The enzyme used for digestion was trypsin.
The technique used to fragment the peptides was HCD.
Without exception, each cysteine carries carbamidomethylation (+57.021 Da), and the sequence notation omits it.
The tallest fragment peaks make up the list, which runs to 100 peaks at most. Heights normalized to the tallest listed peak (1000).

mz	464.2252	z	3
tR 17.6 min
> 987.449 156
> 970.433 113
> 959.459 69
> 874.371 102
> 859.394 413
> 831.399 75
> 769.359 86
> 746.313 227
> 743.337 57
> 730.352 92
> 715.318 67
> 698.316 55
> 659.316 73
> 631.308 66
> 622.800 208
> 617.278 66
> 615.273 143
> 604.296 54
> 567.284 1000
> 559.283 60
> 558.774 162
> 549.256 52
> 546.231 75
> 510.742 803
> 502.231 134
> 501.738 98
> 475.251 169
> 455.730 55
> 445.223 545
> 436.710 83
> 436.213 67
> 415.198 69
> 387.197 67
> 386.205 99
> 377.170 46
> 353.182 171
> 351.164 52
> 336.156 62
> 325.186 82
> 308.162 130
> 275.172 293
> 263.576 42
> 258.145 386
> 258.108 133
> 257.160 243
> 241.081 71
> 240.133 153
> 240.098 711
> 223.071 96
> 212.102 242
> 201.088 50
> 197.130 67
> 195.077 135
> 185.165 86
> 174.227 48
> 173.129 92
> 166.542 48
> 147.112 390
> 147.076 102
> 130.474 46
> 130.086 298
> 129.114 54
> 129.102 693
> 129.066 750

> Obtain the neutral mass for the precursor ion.
Multiplying (m/z − 1.00728) by 3 gives a neutral mass of 1389.654 Da.

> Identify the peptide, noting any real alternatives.
EQLMREEAEQK (0.99)

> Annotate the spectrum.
{"129.10": "y1-H2O", "129.11": "imm. R", "130.09": "y1-NH3", "147.11": "y1", "201.09": "internal-EA", "240.10": "b2-H2O", "241.08": "b2-NH3", "257.16": "y2-H2O", "258.11": "b2", "258.15": "y2-NH3", "275.17": "y2", "353.18": "b3-H2O", "386.21": "y3-H2O", "436.21": "y7-H2O++", "436.71": "y7-NH3++", "445.22": "y7++", "475.25": "y4", "501.74": "y8-H2O++", "502.23": "b4", "510.74": "y8++", "546.23": "internal-MREE", "558.77": "y9-NH3++", "567.28": "y9++", "604.30": "y5", "622.80": "y10-NH3++", "631.31": "y10++", "715.32": "y6-H2O", "769.36": "b6-H2O", "959.46": "a8", "970.43": "b8-NH3", "987.45": "b8"}

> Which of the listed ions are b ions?
b2, b4 and b8.

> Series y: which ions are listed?
y1, y2, y4, y5, y7, y8, y9 and y10.

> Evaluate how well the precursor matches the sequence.
Expected m/z 464.2259; deviation -1.5 ppm.